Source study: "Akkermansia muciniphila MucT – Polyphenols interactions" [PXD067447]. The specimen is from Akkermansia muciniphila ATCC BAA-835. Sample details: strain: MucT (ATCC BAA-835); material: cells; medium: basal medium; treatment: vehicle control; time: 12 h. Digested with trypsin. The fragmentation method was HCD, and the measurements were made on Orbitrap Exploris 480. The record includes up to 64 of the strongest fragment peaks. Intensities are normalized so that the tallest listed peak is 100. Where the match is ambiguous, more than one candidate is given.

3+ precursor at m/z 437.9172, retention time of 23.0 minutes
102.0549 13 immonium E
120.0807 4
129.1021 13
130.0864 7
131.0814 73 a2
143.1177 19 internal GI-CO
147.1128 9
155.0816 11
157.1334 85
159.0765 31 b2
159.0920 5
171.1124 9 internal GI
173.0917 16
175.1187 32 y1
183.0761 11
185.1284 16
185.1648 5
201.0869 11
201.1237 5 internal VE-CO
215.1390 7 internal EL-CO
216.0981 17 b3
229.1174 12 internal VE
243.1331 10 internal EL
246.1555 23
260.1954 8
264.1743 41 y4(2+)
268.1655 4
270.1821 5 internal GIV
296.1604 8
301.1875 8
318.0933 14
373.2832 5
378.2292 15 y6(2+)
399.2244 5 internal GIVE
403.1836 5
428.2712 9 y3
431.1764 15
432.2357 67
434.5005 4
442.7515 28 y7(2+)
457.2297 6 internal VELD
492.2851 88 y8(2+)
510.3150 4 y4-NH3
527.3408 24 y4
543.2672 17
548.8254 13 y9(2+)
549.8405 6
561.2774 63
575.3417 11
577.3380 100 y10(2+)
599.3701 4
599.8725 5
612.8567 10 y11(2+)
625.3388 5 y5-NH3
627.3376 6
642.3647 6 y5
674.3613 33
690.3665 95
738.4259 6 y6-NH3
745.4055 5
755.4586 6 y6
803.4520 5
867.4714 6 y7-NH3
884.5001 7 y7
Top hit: SAGIVELDVPRR
Confidence: secure
Runners-up: nothing close
Modifications: none; Error: -0.7 ppm; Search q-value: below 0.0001; Protein match: Multifunctional fusion protein (lpxC, B2UNL5); Location: 118-129; Residues whose order the peaks leave open: P10-R11